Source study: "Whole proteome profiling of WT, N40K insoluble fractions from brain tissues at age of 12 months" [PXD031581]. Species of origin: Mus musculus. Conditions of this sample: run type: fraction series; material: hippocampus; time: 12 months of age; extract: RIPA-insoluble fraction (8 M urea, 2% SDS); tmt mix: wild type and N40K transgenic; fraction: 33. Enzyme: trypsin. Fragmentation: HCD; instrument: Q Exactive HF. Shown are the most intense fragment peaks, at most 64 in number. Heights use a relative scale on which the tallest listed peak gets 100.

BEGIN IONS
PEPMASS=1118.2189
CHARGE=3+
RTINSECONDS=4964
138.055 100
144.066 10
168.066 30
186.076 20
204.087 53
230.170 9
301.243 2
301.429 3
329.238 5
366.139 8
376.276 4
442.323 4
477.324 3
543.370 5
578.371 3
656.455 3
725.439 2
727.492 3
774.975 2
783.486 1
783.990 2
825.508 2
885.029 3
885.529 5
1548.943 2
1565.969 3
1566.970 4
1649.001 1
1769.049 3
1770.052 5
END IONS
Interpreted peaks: 376.276 [y1+], 477.324 [y2+], 578.371 [y3+], 725.439 [y4+], 329.238 [b1+], 442.323 [b2+], 543.370 [b3+], 656.455 [b4+], 727.492 [b5+], 301.243 [a1+], 138.055 [ox HexNAc fragment], 144.066 [ox HexNAc fragment], 168.066 [ox HexNAc-2H2O], 186.076 [ox HexNAc-H2O], 204.087 [ox HexNAc], 366.139 [ox HexHexNAc], 783.486 [Y0++], 885.029 [Y1++], 1565.969 [Y0+], 1769.049 [Y1+], 230.170 [cleaved tag], 783.990 [Y0++ 13C], 885.529 [Y1++ 13C], 1566.970 [Y0+ 13C], 1770.052 [Y1+ 13C]
Hits:
1. [TMT6plex]-VLTLANFTTK[TMT6plex] with an N-glycan of about 1785 Da, composition not settled, taking the precursor as the M+2 isotope peak - strong
Precursor neutral mass: 3351.635 Da